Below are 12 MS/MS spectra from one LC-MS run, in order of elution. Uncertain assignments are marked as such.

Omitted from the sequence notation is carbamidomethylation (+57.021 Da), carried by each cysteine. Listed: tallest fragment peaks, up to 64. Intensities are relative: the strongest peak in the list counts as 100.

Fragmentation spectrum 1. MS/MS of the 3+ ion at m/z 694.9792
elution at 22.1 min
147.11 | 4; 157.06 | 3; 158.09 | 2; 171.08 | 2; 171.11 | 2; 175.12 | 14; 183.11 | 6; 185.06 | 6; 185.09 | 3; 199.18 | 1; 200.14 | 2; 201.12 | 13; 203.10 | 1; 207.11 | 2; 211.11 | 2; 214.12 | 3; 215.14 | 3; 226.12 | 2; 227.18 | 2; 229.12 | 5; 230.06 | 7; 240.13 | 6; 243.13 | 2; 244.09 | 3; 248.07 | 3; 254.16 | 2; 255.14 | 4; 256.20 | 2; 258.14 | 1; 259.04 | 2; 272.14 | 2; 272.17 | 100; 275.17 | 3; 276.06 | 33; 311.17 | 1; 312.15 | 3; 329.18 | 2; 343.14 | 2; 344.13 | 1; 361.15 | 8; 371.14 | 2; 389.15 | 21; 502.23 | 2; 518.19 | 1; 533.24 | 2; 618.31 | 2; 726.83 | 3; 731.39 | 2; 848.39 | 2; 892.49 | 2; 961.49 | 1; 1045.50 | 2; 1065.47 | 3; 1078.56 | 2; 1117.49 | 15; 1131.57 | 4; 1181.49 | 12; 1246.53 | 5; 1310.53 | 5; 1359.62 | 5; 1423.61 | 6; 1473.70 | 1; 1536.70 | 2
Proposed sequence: CDILEPTTM[Oxidation]QGYDRDPR
Assignment confidence: strong, 90%
Molecular formula: C85H135N25O32S2
Precursor mass error: +0.5 ppm
Bond coverage: 6 of 16
Neutral mass: 2081.916 Da
Fragment annotation: 175.12 [y1], 272.17 [y2], 726.83 [y12²⁺], 276.06 [b2], 389.15 [b3], 502.23 [b4], 158.09 [y1-NH3], 254.16 [y2-H2O], 255.14 [y2-NH3], 371.14 [b3-H2O], 248.07 [a2], 361.15 [a3], 185.09 [internal TT-H2O], 199.18 [internal IL-CO], 201.12 [internal DI-CO], 203.10 [internal TT], 215.14 [internal LE-CO], 227.18 [internal IL], 229.12 [internal DI], 243.13 [internal LE], 272.14 [internal DR]

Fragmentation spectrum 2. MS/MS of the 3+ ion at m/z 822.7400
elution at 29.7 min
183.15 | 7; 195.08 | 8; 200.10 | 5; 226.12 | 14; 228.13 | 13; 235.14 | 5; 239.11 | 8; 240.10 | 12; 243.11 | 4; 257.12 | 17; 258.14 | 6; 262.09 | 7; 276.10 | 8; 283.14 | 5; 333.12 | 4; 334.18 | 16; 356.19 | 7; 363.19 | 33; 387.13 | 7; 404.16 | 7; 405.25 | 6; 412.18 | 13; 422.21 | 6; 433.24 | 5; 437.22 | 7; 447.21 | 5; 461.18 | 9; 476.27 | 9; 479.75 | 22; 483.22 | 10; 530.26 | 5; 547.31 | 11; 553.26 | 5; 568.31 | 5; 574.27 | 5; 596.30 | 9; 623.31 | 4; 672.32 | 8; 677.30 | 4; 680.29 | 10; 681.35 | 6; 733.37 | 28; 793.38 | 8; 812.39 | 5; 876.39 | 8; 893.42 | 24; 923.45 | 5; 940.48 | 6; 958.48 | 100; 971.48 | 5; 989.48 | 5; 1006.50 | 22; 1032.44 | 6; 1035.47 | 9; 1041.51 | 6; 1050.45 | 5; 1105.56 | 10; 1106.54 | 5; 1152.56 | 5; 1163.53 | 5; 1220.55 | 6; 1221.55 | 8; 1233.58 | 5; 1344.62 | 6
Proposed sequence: IGYVNM[Oxidation]AQIVQQM[Oxidation]PQGEAISEK
Assignment confidence: very strong, 99%
Molecular formula: C105H172N28O36S2
Precursor mass error: +2.1 ppm
Bond coverage: 11 of 21
Neutral mass: 2465.198 Da
Fragment annotation: 363.19 [y3], 476.27 [y4], 547.31 [y5], 733.37 [y7], 958.48 [y9], 479.75 [y9²⁺], 553.26 [y10²⁺], 1233.58 [y11], 334.18 [b3], 433.24 [b4], 893.42 [b8], 1006.50 [b9], 258.14 [y2-H2O], 940.48 [y9-H2O], 1041.51 [y10-CH4SO], 1344.62 [y12-NH3], 672.32 [y12-H2O²⁺], 530.26 [b5-NH3], 677.30 [b6-NH3], 876.39 [b8-NH3], 989.48 [b9-NH3], 405.25 [a4], 200.10 [internal AQ], 226.12 [internal PQ], 228.13 [internal VQ], 257.12 [internal QQ], 262.09 [internal NM[Oxidation]], 276.10 [internal QM[Oxidation]], 283.14 [internal PQG], 333.12 [internal NM[Oxidation]A], 356.19 [internal VQQ], 404.16 [internal QQM[Oxidation]], 412.18 [internal PQGE], 461.18 [internal NM[Oxidation]AQ], 483.22 [internal PQGEA], 596.30 [internal PQGEAI]
Likely co-fragmented peptide: EGIHPDQEGSIGPINQIEEM[Oxidation]QK, charge 3, m/z 822.39; its peaks: 422.21 [y3], 437.22 [b4], 680.29 [y5], 793.38 [y6], 1035.47 [y8], 1050.45 [b10], 1163.53 [b11], 1220.55 [b12]

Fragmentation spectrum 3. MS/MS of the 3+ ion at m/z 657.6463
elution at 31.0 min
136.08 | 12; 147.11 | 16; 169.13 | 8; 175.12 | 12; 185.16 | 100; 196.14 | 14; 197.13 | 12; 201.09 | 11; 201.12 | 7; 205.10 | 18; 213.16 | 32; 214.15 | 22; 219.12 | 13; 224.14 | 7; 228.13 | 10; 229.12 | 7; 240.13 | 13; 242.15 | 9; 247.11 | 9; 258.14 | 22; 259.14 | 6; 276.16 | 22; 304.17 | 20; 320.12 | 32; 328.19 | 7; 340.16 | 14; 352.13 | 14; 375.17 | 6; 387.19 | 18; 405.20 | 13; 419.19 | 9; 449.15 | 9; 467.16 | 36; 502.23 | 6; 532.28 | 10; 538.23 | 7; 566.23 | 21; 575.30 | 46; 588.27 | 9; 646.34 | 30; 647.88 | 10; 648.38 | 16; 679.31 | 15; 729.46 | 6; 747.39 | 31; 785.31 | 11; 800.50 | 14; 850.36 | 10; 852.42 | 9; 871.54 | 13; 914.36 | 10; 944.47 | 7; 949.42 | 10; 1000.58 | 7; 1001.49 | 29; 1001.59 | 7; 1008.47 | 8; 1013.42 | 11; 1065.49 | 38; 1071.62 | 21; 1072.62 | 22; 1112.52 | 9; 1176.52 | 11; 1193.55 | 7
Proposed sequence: VIDGFM[Oxidation]VQGGGM[Oxidation]TAGLEEK
Assignment confidence: very strong, 99%
Molecular formula: C83H135N21O30S2
Precursor mass error: +2.3 ppm
Bond coverage: 13 of 18
Neutral mass: 1969.917 Da
Fragment annotation: 147.11 [y1], 276.16 [y2], 405.20 [y3], 575.30 [y5], 646.34 [y6], 747.39 [y7], 1008.47 [y10], 1065.49 [y11], 1193.55 [y12], 213.16 [b2], 328.19 [b3], 532.28 [b5], 679.31 [b6], 258.14 [y2-H2O], 387.19 [y3-H2O], 944.47 [y10-CH4SO], 1001.49 [y11-CH4SO], 1176.52 [y12-NH3], 588.27 [y12-H2O²⁺], 185.16 [a2], 201.12 [internal ID-CO], 205.10 [internal GF], 219.12 [internal M[Oxidation]V-CO], 228.13 [internal VQ], 229.12 [internal ID], 242.15 [internal AGL], 247.11 [internal M[Oxidation]V], 320.12 [internal DGF], 352.13 [internal GFM[Oxidation]], 375.17 [internal M[Oxidation]VQ], 467.16 [internal DGFM[Oxidation]]

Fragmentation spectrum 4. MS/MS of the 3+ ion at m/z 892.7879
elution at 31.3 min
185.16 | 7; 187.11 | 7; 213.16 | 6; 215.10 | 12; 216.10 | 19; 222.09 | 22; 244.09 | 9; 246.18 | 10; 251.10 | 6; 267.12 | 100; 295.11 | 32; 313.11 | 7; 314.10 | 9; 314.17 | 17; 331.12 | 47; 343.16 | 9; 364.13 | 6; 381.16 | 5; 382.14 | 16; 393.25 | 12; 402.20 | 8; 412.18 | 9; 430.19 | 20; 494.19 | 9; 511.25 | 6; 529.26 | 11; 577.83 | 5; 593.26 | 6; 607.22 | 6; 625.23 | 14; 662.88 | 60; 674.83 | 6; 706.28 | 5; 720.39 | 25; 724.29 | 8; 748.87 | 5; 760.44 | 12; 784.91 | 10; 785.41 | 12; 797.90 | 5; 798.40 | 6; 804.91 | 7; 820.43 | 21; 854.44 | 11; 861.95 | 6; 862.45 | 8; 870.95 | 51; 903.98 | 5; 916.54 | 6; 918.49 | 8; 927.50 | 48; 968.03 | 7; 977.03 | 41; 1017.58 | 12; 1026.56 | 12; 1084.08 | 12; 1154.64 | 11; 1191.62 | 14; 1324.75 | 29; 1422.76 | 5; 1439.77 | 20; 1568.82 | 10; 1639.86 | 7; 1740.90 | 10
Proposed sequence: none found
Neutral mass: 2675.342 Da

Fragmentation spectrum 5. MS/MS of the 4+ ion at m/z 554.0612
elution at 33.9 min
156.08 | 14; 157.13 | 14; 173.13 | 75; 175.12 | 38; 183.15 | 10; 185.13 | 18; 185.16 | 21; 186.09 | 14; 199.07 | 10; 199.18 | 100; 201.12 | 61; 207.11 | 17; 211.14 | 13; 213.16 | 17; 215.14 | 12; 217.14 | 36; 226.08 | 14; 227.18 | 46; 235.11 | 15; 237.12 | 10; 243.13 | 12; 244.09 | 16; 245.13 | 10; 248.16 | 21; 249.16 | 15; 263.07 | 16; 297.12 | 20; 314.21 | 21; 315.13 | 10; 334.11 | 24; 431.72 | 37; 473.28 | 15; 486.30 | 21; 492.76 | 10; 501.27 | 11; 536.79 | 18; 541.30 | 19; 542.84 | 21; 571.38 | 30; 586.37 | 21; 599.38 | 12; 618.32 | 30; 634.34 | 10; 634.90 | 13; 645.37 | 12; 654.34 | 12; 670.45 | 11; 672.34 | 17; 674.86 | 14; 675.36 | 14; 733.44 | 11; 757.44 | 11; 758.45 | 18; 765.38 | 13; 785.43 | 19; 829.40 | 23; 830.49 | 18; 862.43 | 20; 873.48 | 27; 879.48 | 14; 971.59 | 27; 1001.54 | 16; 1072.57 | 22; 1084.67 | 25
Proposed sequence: LLENAAADM[Oxidation]AIISGQKPLITK
Assignment confidence: strong, 90%
Molecular formula: C97H169N25O31S
Precursor mass error: +0.9 ppm
Bond coverage: 8 of 20
Neutral mass: 2212.216 Da
Fragment annotation: 248.16 [y2], 571.38 [y5], 971.59 [y9], 486.30 [y9²⁺], 1084.67 [y10], 542.84 [y10²⁺], 599.38 [y11²⁺], 634.90 [y12²⁺], 227.18 [b2], 541.30 [b5], 199.18 [a2], 297.12 [internal ENA-H2O], 314.21 [internal IIS], 315.13 [internal ENA], 334.11 [internal ADM[Oxidation]]

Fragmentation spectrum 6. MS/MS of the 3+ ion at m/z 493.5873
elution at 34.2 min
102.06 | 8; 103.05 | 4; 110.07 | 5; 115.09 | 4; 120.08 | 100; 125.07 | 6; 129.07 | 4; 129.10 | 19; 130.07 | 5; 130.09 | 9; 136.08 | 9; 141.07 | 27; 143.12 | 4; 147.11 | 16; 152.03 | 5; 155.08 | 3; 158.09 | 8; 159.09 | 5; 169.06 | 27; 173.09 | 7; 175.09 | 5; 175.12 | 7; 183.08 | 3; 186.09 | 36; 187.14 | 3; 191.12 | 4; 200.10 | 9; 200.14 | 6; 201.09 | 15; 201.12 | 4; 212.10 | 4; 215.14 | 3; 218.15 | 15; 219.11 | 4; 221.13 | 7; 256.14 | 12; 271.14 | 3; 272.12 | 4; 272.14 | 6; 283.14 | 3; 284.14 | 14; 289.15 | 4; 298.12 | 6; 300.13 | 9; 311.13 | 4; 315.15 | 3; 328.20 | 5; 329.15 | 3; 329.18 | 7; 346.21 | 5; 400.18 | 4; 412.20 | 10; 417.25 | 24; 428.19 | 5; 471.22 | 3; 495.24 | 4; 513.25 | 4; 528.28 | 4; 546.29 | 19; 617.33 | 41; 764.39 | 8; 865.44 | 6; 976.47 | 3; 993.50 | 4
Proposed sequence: not identified
Neutral mass: 1477.740 Da

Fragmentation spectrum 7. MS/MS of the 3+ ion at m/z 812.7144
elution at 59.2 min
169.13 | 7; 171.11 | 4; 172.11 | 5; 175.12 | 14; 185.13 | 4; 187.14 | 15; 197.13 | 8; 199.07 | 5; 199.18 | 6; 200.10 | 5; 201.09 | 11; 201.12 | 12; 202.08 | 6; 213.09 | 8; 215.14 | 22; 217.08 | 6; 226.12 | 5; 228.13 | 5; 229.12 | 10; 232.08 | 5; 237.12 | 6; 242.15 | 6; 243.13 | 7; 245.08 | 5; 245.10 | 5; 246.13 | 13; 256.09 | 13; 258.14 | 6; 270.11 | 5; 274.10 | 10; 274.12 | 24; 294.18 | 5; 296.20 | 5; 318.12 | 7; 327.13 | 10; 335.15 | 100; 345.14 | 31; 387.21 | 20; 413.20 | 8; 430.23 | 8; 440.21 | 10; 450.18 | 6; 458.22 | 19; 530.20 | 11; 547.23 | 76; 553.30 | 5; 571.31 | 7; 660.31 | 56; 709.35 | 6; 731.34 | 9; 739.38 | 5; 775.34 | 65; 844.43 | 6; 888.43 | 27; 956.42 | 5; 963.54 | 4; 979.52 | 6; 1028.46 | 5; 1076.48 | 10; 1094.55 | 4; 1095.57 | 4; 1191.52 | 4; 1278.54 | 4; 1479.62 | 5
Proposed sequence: GSEAIICLINSSDGMIDLPDCR
Assignment confidence: very strong, 99%
Molecular formula: C99H166N28O37S3
Precursor mass error: +3.4 ppm
Bond coverage: 17 of 21
Neutral mass: 2435.121 Da
Fragment annotation: 175.12 [y1], 335.15 [y2], 450.18 [y3], 547.23 [y4], 274.12 [y4²⁺], 660.31 [y5], 775.34 [y6], 888.43 [y7], 1076.48 [y9], 1191.52 [y10], 1278.54 [y11], 1479.62 [y13], 274.10 [b3], 345.14 [b4], 458.22 [b5], 571.31 [b6], 731.34 [b7], 844.43 [b8], 318.12 [y2-NH3], 530.20 [y4-NH3], 256.09 [b3-H2O], 327.13 [b4-H2O], 440.21 [b5-H2O], 553.30 [b6-H2O], 430.23 [a5], 185.13 [internal AI], 199.07 [internal SE-H2O], 201.09 [internal EA], 201.12 [internal ID-CO], 202.08 [internal NS], 213.09 [internal PD], 217.08 [internal SE], 228.13 [internal IN], 229.12 [internal ID], 387.21 [internal IIC]

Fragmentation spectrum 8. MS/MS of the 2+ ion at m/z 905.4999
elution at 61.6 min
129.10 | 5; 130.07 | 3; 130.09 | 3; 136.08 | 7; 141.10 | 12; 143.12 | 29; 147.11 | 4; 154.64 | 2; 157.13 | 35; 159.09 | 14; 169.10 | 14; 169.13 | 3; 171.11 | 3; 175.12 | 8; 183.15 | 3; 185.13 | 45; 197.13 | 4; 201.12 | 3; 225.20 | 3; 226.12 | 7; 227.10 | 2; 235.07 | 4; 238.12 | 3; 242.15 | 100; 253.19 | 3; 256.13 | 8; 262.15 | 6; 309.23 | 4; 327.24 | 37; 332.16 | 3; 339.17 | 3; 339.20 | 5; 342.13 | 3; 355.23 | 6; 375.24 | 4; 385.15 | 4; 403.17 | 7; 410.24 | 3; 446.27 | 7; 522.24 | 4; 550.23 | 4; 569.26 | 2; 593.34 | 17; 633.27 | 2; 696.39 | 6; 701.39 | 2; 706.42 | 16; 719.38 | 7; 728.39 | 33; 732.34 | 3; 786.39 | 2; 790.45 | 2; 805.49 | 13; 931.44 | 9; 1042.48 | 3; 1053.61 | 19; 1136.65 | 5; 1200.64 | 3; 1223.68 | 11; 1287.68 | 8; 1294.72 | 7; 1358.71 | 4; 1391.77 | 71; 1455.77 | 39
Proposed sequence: AIGIPASM[Oxidation]FTVIFALSR
Assignment confidence: very strong, 99%
Molecular formula: C84H136N20O22S
Precursor mass error: -0.3 ppm
Bond coverage: 14 of 16
Neutral mass: 1808.985 Da
Fragment annotation: 175.12 [y1], 262.15 [y2], 375.24 [y3], 446.27 [y4], 593.34 [y5], 706.42 [y6], 805.49 [y7], 1053.61 [y9], 1200.64 [y10], 1287.68 [y11], 1358.71 [y12], 1455.77 [y13], 728.39 [y13²⁺], 185.13 [b2], 242.15 [b3], 355.23 [b4], 1136.65 [y10-CH4SO], 1223.68 [y11-CH4SO], 1294.72 [y12-CH4SO], 1391.77 [y13-CH4SO], 696.39 [y13-CH4SO²⁺], 719.38 [y13-H2O²⁺], 157.13 [a2], 327.24 [a4], 141.10 [internal PA-CO], 143.12 [internal IG-CO], 169.10 [internal PA], 171.11 [internal IG], 201.12 [internal TV], 235.07 [internal SM[Oxidation]], 238.12 [internal PAS-H2O], 256.13 [internal PAS], 339.20 [internal GIPA], 403.17 [internal PASM[Oxidation]], 550.23 [internal PASM[Oxidation]F]

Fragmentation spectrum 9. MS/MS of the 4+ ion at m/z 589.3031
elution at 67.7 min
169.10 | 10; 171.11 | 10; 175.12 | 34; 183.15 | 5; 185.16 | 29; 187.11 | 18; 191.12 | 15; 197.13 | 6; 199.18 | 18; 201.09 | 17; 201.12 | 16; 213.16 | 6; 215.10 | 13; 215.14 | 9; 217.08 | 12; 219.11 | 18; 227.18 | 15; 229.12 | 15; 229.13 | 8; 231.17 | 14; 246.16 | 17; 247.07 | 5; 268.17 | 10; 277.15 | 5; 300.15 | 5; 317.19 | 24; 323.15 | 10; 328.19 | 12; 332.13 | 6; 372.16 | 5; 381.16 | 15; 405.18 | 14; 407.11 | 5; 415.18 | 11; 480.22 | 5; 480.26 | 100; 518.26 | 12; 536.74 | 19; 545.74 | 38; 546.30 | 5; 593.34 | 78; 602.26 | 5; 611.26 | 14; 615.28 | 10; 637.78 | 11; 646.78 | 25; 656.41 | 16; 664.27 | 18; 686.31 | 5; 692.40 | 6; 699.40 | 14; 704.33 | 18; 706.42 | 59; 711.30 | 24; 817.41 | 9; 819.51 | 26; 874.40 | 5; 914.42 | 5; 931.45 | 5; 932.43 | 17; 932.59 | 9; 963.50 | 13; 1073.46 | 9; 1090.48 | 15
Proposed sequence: not identified
Neutral mass: 2353.183 Da

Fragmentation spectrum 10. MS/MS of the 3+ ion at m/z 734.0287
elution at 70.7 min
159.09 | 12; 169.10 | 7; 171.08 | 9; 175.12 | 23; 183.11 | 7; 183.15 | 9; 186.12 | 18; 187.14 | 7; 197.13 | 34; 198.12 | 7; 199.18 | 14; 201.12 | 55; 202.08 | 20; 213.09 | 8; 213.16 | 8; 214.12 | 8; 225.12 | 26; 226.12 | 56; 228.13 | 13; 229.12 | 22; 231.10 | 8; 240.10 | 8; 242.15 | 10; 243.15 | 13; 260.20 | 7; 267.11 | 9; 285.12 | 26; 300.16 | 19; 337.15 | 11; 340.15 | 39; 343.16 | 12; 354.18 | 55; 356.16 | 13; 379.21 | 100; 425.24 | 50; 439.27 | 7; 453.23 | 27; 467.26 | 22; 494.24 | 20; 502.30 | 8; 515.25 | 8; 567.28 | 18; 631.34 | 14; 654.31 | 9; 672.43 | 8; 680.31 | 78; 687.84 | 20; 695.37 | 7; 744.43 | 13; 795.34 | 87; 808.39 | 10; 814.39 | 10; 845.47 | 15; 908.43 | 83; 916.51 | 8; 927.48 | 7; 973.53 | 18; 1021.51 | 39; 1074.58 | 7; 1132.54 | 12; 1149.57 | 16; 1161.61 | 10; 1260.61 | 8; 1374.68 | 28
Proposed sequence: [Gln->pyro-Glu]-QIDINSTAPQQLIDWDGFR
Assignment confidence: very strong, 99%
Molecular formula: C98H146N26O32
Precursor mass error: +2.1 ppm
Bond coverage: 14 of 18
Neutral mass: 2199.064 Da
Fragment annotation: 175.12 [y1], 379.21 [y3], 494.24 [y4], 680.31 [y5], 795.34 [y6], 908.43 [y7], 1021.51 [y8], 1149.57 [y9], 1374.68 [y11], 687.84 [y11²⁺], 225.12 [b2], 340.15 [b3], 453.23 [b4], 567.28 [b5], 654.31 [b6], 1132.54 [y9-NH3], 808.39 [b8-H2O], 197.13 [a2], 425.24 [a4], 169.10 [internal AP], 198.12 [internal PQ-CO], 201.12 [internal ID-CO], 202.08 [internal NS], 226.12 [internal PQ], 228.13 [internal IN], 229.12 [internal ID], 242.15 [internal QL], 343.16 [internal DIN], 354.18 [internal PQQ], 467.26 [internal PQQL], 695.37 [internal PQQLID], 159.09 [imm W]

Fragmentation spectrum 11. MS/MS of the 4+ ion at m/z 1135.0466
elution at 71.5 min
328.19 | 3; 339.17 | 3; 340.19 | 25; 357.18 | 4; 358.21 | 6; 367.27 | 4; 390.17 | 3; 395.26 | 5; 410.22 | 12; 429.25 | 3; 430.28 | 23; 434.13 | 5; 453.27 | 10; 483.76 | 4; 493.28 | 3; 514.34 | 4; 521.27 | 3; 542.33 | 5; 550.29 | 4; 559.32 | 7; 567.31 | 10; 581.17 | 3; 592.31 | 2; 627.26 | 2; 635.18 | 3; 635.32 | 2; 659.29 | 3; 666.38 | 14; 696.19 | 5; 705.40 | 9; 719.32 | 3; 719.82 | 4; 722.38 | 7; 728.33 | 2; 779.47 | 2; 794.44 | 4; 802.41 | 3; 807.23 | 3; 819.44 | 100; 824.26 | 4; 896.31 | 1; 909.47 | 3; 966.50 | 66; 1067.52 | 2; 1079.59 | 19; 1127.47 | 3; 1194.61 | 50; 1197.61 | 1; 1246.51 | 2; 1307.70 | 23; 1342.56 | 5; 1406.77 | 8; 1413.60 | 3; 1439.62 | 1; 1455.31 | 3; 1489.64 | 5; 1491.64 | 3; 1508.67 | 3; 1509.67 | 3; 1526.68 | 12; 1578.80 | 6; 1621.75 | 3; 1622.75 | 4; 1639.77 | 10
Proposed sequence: no reliable match
Neutral mass: 4536.157 Da

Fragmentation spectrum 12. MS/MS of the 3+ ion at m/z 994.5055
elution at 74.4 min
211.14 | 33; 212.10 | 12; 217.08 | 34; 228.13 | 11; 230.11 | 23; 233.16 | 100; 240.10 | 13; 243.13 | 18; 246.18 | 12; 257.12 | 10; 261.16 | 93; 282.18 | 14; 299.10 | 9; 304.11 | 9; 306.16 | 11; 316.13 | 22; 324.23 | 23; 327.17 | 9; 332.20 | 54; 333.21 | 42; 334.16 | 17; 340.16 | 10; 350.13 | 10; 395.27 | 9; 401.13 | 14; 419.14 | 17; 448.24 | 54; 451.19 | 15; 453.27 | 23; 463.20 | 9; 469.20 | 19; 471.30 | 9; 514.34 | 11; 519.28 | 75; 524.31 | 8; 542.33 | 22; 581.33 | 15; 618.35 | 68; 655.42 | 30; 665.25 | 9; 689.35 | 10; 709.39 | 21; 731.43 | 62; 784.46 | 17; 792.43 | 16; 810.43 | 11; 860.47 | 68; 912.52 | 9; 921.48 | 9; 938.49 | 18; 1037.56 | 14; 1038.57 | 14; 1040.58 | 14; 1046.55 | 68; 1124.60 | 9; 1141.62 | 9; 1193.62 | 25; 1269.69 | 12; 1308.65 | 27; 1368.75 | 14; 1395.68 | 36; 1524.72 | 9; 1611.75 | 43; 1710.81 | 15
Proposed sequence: no reliable match
Neutral mass: 2980.495 Da
Some peaks fit a peptide that may have been co-isolated: FIAPLLEQQTQVSESDFWEIVADSVK, charge 3, m/z 993.84; its peaks: 246.18 [y2], 261.16 [b2], 332.20 [b3], 333.21 [y3], 448.24 [y4], 519.28 [y5], 542.33 [b5], 618.35 [y6], 655.42 [b6], 731.43 [y7], 784.46 [b7], 860.47 [y8], 912.52 [b8], 1040.58 [b9], 1046.55 [y9], 1141.62 [b10], 1193.62 [y10], 1269.69 [b11], 1308.65 [y11], 1368.75 [b12], 1395.68 [y12], 1524.72 [y13], 1611.75 [y14], 1710.81 [y15]

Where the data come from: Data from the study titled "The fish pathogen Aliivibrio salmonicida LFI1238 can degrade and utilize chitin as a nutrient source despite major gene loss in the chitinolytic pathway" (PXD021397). The sample material stems from Aliivibrio salmonicida LFI1238. Digestion: trypsin. Acquired on Q Exactive with HCD.